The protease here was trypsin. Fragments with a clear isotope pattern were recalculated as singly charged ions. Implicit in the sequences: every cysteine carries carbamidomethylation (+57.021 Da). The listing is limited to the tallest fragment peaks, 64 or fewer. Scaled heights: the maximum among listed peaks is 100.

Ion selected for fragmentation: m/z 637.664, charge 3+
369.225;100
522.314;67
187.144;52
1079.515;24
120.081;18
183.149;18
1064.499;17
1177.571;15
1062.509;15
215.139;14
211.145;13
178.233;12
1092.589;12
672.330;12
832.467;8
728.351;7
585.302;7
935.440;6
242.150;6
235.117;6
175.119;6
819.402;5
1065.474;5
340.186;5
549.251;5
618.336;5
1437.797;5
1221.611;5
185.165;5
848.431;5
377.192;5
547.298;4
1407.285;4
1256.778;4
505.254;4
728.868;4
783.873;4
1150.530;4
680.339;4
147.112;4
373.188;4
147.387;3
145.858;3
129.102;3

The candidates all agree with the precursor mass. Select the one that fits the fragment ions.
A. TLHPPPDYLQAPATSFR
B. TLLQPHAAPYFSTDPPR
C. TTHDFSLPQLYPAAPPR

B.

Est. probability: 99%
Ion assignments: y1 175.119; y3 369.225; y5 585.302; y6 672.330; y7 819.402; y9 1079.515; y13++ 728.351; b2 215.139; b8 832.467; b10 1092.589; y14-NH3++ 783.873; a2 187.144; internal PH 235.117; internal LQ 242.150; internal PHAA 377.192; immonium F 120.081